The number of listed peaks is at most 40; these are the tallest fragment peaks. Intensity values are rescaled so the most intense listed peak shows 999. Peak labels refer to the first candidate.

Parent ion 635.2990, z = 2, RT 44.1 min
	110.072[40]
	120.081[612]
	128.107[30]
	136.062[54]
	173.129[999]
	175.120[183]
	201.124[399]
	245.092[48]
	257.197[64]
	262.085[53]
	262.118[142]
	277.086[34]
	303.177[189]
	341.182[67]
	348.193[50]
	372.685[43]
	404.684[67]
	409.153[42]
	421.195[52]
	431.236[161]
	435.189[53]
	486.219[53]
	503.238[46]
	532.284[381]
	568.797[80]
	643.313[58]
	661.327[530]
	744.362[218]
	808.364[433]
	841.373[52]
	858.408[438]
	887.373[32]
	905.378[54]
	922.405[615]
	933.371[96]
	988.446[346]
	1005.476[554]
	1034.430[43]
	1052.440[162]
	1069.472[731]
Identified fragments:
y1	175.120
y2	303.177
y3	431.236
y4	532.284
y5	661.327
y6	808.364
y6²⁺	404.684
y7	922.405
y8	1069.472
b2	201.124
b3	348.193
y5-H2O	643.313
y6-CH4SO	744.362
y6-CH4SO²⁺	372.685
y7-CH4SO	858.408
y7-NH3	905.378
y8-CH4SO	1005.476
y8-NH3	1052.440
a2	173.129
int(NM[+15.9949])	262.085
int(FN)	262.118
int(M[+15.9949]E)	277.086
int(FNM[+15.9949])	409.153
immonium F	120.081
Matches:
1) SIFNM[+15.9949]ETQQR | 99%
Molecular formula: C52H84N16O19S
Theoretical neutral mass: 1268.5819 Da
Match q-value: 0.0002
Precursor neutral mass: 1268.583 Da
Residues whose order the peaks leave open: S1-I2

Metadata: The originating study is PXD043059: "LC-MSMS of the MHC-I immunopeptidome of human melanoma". The sample was obtained from Homo sapiens. Conditions of this sample: extract: MHC class I immunoprecipitated peptides. Protease: none. For these measurements the instrument was orbitrap.